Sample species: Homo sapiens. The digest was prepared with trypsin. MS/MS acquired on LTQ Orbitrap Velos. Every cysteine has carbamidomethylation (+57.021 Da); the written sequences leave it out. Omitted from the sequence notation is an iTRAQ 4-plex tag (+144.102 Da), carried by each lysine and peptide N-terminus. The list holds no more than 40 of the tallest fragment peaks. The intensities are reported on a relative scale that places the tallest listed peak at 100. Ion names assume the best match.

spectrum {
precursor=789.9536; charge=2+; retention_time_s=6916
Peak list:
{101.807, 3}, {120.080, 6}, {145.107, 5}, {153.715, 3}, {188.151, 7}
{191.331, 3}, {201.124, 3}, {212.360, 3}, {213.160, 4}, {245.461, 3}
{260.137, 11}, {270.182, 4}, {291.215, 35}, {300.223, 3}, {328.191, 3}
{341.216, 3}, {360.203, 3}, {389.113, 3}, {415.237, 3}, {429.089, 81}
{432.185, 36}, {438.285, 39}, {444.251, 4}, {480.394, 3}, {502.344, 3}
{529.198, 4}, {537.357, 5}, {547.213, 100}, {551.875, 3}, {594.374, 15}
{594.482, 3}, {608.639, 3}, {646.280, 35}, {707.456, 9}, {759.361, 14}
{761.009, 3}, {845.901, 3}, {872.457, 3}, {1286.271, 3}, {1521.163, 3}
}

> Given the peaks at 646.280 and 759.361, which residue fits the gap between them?
Peak-to-peak difference 113.081; matches leucine or isoleucine (L/I), residue mass 113.084.

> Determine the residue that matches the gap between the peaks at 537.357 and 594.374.
Subtraction gives 57.017, which matches the residue mass of glycine (G) (57.021).

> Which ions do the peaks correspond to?
547.21 [b4], 438.29 [y2], 432.19 [b3], 646.28 [b5], 291.22 [y1], 594.37 [y4], 759.36 [b6], 260.14 [b1], 707.46 [y5], 120.08 [immonium F], 145.11 [tag ion], 537.36 [y3], 529.20 [b4-18], 270.18 [internal-IGV], 213.16 [internal-VI], 872.46 [b7], 328.19 [internal-DVI]

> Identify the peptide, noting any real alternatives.
- DGDDVIIIGVFK, probability 0.99

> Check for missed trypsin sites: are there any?
Count: 0.

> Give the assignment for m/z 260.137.
The ion observed at m/z 260.137 is b1. It represents the first residue (D), charge 1+.